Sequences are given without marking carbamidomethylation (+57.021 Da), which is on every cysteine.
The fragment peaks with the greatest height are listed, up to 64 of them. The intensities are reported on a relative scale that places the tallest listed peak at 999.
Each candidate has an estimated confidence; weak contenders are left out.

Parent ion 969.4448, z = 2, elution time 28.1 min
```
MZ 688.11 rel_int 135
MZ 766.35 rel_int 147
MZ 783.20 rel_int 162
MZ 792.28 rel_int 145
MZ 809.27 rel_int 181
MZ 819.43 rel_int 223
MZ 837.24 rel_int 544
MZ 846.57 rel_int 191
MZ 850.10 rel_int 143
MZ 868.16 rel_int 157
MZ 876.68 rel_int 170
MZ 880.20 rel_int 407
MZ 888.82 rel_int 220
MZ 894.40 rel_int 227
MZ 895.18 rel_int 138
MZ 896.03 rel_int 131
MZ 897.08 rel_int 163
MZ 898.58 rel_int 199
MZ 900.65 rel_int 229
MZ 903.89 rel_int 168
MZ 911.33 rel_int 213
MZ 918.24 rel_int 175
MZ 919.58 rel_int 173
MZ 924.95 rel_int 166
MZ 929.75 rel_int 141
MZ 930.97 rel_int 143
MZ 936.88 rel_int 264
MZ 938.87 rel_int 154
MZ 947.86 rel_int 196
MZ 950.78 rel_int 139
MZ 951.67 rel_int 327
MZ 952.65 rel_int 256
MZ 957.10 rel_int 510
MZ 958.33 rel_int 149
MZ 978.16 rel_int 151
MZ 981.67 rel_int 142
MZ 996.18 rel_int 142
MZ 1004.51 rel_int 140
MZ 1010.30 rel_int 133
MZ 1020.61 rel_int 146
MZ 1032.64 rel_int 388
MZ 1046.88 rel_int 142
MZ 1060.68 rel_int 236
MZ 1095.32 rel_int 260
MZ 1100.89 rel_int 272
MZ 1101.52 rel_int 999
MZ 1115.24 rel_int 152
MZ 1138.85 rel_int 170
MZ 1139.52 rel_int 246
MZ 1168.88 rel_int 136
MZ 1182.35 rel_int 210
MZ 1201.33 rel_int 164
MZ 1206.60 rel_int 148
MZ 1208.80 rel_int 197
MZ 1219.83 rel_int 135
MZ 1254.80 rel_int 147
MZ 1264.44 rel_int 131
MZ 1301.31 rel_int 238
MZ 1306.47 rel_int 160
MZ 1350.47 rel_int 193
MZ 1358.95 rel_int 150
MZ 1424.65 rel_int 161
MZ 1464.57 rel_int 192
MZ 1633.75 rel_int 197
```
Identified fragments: 1004.51 -> y10; 1101.52 -> y11; 1464.57 -> y14; 837.24 -> b8; 1633.75 -> b16; 819.43 -> b8-H2O; 809.27 -> a8
Putative peptide: SGETVYSLPNDNAADVTAN [high, 90%]
Mods: none
Error: +5.2 ppm
Explained intensity: 19%
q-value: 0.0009
Protein match: Septum formation initiator (divIC, F9UL16)
Protein's organism: Lactiplantibacillus plantarum
Residues the ladder does not order: S1-V5, Y6-L8, N10-V16, T17-N19

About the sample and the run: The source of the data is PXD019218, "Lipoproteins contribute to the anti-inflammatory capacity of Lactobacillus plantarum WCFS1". The analysed material came from Lactiplantibacillus plantarum WCFS1. Lactobacillus plantarum WCFS1 wild type and its lgt (prolipoprotein diacylglyceryl transferase) deletion mutant were compared by proteomics of culture supernatant proteins. The aim was to see how loss of lipoprotein acylation changes the secreted proteins, including release of lipoproteins. Culture supernatant proteins TCA-precipitated, SDS-PAGE, five gel slices per sample, in-gel trypsin digestion, C18 cleanup, nanoLC (EASY-nLC) on LTQ Orbitrap XL, label-free quantitation. The sample: strain: WCFS1; material: culture supernatant proteins; medium: chemically defined medium; extract: TCA precipitation, SDS-PAGE gel slices; genotype: lgt deletion mutant; fraction: gel slice 5. Digestion was done with trypsin. Spectra were acquired by CID fragmentation. MS2 resolution: low (0.5 m/z tolerance).